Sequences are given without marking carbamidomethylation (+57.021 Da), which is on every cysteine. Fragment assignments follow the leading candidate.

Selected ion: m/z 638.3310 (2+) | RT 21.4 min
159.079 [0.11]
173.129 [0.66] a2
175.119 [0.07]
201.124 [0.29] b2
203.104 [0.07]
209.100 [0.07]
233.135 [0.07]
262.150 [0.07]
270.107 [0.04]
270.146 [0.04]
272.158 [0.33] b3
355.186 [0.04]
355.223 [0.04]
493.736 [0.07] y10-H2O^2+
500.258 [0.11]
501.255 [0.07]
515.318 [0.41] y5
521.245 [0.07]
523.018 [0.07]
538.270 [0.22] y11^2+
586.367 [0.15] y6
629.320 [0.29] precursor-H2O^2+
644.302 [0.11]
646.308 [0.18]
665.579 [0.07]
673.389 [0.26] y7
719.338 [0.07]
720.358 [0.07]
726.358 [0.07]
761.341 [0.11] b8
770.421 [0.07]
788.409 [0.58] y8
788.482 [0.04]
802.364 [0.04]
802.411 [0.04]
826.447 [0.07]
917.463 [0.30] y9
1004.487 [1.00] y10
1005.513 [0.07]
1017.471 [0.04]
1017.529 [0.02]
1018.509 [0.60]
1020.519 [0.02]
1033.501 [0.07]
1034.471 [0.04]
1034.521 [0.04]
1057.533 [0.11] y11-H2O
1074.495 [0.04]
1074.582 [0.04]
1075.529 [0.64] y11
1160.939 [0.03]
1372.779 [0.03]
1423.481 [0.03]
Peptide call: SLASEDSAPASIK (high)
Modifications: none; Calculated mass: 1274.6354 Da; Explained intensity: 65%; Bonds covered: 7 of 12; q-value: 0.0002; Precursor neutral mass: 1274.647 Da; Order not shown by the fragments: S1-L2, P9-K13

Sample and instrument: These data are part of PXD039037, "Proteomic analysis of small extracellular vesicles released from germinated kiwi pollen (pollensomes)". The origin of the sample is Actinidia chinensis. Sample conditions: material: extracellular vesicles from pollen; treatment: germinated pollen; medium: germination medium (10% sucrose, boric acid, calcium nitrate). Proteins were proteolysed with trypsin. Instrument | TripleTOF 6600.